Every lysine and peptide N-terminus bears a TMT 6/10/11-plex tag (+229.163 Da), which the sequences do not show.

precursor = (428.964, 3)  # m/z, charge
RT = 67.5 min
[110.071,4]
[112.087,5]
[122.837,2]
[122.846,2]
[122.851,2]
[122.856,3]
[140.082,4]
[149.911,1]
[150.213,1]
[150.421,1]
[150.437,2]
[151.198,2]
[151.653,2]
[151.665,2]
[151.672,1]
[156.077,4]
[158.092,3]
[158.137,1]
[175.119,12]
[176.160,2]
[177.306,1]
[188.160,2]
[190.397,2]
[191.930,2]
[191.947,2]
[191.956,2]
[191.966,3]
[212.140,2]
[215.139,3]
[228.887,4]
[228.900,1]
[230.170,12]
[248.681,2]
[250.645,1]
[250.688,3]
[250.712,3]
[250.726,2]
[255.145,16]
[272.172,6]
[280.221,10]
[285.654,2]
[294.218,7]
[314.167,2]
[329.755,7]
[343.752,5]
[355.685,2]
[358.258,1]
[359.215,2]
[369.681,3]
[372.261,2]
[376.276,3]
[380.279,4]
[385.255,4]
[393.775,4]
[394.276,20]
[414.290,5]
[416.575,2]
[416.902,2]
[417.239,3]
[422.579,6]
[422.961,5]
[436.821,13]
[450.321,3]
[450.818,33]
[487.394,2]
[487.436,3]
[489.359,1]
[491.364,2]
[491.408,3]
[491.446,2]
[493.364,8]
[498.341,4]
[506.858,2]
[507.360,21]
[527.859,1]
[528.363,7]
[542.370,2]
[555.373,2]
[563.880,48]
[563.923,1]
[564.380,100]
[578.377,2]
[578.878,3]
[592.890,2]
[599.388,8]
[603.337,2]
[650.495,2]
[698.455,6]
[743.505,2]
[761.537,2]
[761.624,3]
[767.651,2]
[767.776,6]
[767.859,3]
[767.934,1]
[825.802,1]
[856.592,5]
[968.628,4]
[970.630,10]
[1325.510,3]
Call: KVTIIPR, 99%
Modifications: only the fixed ones
Elemental formula: C54[13C]8H111N13[15N]2O13
Calculated mass: 1283.8695 Da
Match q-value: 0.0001
Source protein: ATP-dependent zinc metalloprotease FtsH (ftsH, A0A179XEP5)
Position in protein: 470-476
Annotated peaks: 450.818 b4^2+, 507.360 b5^2+, 394.276 b3^2+, 255.145 y2-NH3, 230.170 cleaved tag, 175.119 y1, 599.388 y5, 294.218 b1^2+, 272.172 y2, 698.455 y6, 343.752 b2^2+, 112.087 immonium R-NH3, 422.961 precursor-H2O^3+, 498.341 y4, 385.255 y3, 158.092 y1-NH3

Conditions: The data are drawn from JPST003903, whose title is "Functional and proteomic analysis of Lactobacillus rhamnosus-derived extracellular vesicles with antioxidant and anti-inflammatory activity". The origin of the sample is Lacticaseibacillus rhamnosus. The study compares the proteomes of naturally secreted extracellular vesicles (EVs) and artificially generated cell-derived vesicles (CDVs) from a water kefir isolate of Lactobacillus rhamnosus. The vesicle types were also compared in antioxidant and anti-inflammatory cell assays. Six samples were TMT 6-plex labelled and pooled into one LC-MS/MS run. Enzyme: trypsin. Fragmentation used: HCD.